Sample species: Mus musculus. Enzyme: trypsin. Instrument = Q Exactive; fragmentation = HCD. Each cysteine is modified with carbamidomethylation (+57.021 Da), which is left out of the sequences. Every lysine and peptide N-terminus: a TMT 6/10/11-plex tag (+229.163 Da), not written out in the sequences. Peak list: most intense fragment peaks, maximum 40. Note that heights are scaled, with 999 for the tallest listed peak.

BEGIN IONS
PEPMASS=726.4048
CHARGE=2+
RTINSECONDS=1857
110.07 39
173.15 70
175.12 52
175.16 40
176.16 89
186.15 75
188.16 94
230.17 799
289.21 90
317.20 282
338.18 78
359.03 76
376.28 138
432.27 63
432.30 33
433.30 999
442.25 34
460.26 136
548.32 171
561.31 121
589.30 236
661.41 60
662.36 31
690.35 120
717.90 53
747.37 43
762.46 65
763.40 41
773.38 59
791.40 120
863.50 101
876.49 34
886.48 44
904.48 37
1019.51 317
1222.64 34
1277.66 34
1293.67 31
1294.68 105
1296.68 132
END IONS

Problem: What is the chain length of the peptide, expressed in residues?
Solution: Residue count: 9.

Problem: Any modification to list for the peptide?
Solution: Yes, specifically methylation on E2.

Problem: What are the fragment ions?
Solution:
433.30: y2
230.17: cleaved tag
1019.51: b7
317.20: b1
589.30: b3
548.32: y3
376.28: y1
460.26: b2
561.31: a3
690.35: b4
791.40: b5
863.50: y6
289.21: a1
762.46: y5
432.27: a2
661.41: y4
886.48: b6-H2O
763.40: a5
904.48: b6
876.49: a6
442.25: b2-H2O
662.36: a4

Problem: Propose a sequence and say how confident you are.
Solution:
1. SE[Methyl]ETTIDGK (90%)

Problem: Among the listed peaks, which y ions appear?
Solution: y1, y2, y3, y4, y5 and y6.